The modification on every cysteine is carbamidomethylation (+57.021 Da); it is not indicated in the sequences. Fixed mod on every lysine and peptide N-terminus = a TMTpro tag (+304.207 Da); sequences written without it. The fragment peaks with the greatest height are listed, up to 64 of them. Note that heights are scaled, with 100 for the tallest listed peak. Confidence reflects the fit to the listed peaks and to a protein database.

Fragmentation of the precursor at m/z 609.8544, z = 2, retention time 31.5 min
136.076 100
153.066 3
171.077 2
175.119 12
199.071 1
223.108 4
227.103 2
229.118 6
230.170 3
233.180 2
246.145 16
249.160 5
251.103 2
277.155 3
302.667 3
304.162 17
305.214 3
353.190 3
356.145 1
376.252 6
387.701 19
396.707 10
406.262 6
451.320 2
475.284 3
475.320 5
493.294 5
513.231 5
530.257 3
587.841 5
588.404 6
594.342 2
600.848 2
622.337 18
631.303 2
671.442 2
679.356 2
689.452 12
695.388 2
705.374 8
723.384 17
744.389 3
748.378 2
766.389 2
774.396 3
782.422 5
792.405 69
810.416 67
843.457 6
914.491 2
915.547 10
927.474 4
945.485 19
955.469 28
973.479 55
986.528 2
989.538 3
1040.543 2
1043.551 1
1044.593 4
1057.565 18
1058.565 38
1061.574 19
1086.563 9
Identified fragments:
| m/z | ion |
|---|---|
| 175.119 | y1 |
| 304.162 | y2 |
| 530.257 | y4 |
| 631.303 | y5 |
| 744.389 | y6 |
| 843.457 | y7 |
| 376.252 | b1 |
| 475.320 | b2 |
| 588.404 | b3 |
| 689.452 | b4 |
| 915.547 | b6 |
| 1044.593 | b7 |
| 513.231 | y4-NH3 |
| 671.442 | b4-H2O |
| 600.848 | precursor-H2O^2+ |
| 305.214 | cleaved tag |
Call: AVLTPEER 0.80 / anything else 0.20

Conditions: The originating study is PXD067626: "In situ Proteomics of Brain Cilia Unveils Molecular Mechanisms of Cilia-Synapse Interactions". Sample origin: Mus musculus. Sample details: extract: streptavidin-enriched biotinylated proteins; fraction: fraction 2. Digestion protease: trypsin. These are HCD spectra.